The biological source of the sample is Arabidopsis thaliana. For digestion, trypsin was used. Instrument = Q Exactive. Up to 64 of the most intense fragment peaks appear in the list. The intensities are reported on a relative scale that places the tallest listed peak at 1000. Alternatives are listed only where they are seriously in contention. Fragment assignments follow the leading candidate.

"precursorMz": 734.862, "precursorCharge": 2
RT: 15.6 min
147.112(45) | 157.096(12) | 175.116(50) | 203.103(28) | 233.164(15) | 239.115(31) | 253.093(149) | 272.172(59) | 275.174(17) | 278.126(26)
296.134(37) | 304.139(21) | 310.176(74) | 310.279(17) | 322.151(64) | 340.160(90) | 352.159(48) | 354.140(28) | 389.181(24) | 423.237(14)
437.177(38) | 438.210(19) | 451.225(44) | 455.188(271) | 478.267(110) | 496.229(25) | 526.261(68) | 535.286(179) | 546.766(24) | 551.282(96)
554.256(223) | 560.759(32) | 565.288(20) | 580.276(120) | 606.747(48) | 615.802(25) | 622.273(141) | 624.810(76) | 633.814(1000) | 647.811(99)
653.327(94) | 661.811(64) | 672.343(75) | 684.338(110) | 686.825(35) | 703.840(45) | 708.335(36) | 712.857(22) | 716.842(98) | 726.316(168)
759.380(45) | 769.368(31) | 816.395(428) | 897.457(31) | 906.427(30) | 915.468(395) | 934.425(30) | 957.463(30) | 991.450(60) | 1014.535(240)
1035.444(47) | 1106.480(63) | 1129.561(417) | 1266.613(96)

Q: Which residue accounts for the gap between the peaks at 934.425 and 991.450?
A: They sit 57.025 apart, and that matches glycine (G) (residue mass 57.021).

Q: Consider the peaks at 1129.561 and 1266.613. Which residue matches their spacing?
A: The separation is 137.052, consistent with histidine (H) at residue mass 137.059.

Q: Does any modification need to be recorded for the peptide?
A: None to report.

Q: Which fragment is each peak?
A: 147.112 [y1]; 310.176 [y2]; 478.267 [y4]; 535.286 [y5]; 672.343 [y6]; 759.380 [y7]; 816.395 [y8]; 915.468 [y9]; 1014.535 [y10]; 1129.561 [y11]; 565.288 [y11++]; 1266.613 [y12]; 633.814 [y12++]; 684.338 [y13++]; 203.103 [b2]; 340.160 [b3]; 455.188 [b4]; 554.256 [b5]; 653.327 [b6]; 934.425 [b9]; 991.450 [b10]; 496.229 [b10++]; 580.276 [b12++]; 661.811 [b13++]; 897.457 [y9-H2O]; 624.810 [y12-H2O++]; 322.151 [b3-H2O]; 437.177 [b4-H2O]; 526.261 [a5]; 157.096 [internal-VG]; 239.115 [internal-TH]; 253.093 [internal-HD]; 352.159 [internal-HDV]; 354.140 [internal-THD]; 389.181 [internal-GPAY]

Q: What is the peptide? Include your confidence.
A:
  TTHDVVGSHGPAYK [99%]